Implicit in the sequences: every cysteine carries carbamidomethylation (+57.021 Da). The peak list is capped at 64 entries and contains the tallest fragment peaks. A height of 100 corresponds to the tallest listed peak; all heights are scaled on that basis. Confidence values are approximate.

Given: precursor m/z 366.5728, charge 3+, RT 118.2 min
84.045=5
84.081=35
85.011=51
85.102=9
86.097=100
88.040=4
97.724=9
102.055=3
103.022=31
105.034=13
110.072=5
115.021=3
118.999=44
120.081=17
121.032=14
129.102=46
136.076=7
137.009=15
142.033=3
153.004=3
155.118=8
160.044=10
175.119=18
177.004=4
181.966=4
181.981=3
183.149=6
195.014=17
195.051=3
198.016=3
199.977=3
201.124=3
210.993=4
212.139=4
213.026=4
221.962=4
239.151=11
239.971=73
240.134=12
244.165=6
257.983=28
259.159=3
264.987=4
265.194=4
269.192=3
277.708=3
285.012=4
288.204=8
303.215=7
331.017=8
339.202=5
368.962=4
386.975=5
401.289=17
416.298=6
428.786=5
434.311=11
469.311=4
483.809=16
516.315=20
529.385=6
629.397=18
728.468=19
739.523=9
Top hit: IQKVIDLLR
Probability: 0.99
Could also be: n/a
Modified residues: none | Molecular formula: C50H92N14O13 | Mass error: -0.2 ppm | Intensity explained: 32% | Source protein: Trigger factor (tig, P66934) | Protein positions: 413-421 | Taxon: Staphylococcus aureus | Observed mass: 1096.697 Da
Peaks accounted for:
175.119,y1
288.204,y2
401.289,y3
516.315,y4
629.397,y5
728.468,y6
428.786,y7²⁺
469.311,b4
483.809,y8-H2O²⁺
84.045,imm Q-NH3
84.081,imm K-NH3
86.097,imm L/I
88.040,imm D

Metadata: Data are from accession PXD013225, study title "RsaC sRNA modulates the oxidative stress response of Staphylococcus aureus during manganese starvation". Organism(s): Staphylococcus aureus. The study examines how the atypical small RNA RsaC of Staphylococcus aureus controls the oxidative stress response, manganese import and nutritional immunity. Label-free proteomics compared cytoplasmic proteins of tested strains grown for 6 h in BHI or in manganese-depleted (chelex-treated) BHI with or without added MnCl2. The proteins underwent trypsin digestion.